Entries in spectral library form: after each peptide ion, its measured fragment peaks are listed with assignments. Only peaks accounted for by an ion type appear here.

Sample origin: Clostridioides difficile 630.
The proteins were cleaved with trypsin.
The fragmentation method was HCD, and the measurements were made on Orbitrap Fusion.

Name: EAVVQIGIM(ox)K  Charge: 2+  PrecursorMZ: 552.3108
147.113(12) y1
173.092(47) a2
183.076(31) b2-18
201.087(100) b2
228.134(31) int. VQ
230.150(18) y2-64
282.144(26) b3-18
294.148(52) y2
300.155(40) b3
381.213(21) b4-18
398.239(11) int. AVVQ
400.256(40) y4-64
407.230(13) y3
464.254(73) y4
513.340(38) y5-64
577.338(62) y5
641.398(23) y6-64
688.372(43) y6-17
705.399(40) y6
740.467(47) y7-64
804.466(55) y7
839.530(15) y8-64
903.528(13) y8
Certainty: firm

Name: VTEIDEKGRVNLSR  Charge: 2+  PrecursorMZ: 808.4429
173.127(7) a2
175.119(38) y1
183.113(18) b2-18
201.123(11) b2
231.097(6) int. TE
262.150(10) y2
312.154(23) b3-18
330.166(10) b3
375.235(8) y3
465.285(39) y8^2
489.279(6) y4
520.802(11) y9-18^2
521.301(13) y9-17^2
529.807(100) y9^2
587.328(8) y10^2
588.348(8) y5
635.349(10) y11-17^2
643.862(33) y11^2
699.872(6) y12-17^2
750.394(10) y13-17^2
758.910(9) y13^2
784.440(26) y7-17
799.439(59) precursor-18^2
799.932(98) precursor-17^2
801.461(6) y7
912.536(12) y8-17
1041.570(8) y9-17
1156.607(20) y10-17
1398.737(8) y12-17
1441.760(13) b13
Certainty: firm

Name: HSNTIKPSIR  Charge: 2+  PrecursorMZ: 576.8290
175.119(48) y1
225.098(67) b2
472.292(63) y4
600.383(100) y5
928.555(81) y8
1015.580(93) y9
1016.592(96) y9 iso1
Certainty: firm

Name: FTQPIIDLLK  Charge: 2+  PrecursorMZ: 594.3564
147.113(16) y1
221.128(30) a2
231.112(48) b2-18
260.196(12) y2
324.228(17) int. PII
342.203(21) int. IID
359.171(26) b3-18
373.280(24) y3
439.256(68) int. PIID
461.295(25) y8-18^2
488.308(27) y4
552.340(34) int. PIIDL
601.393(28) y5
811.529(100) y7
Certainty: firm

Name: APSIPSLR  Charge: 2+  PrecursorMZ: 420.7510
157.096(6) int. PS-28
158.092(4) y1-17
167.082(9) int. PS-18
169.097(10) b2
175.119(21) y1
185.092(21) int. PS
238.118(12) b3-18
256.129(11) b3
280.166(6) int. PSI-18
298.176(6) int. PSI
455.260(15) y4-17
472.288(100) y4
585.370(12) y5
672.403(62) y6
Certainty: firm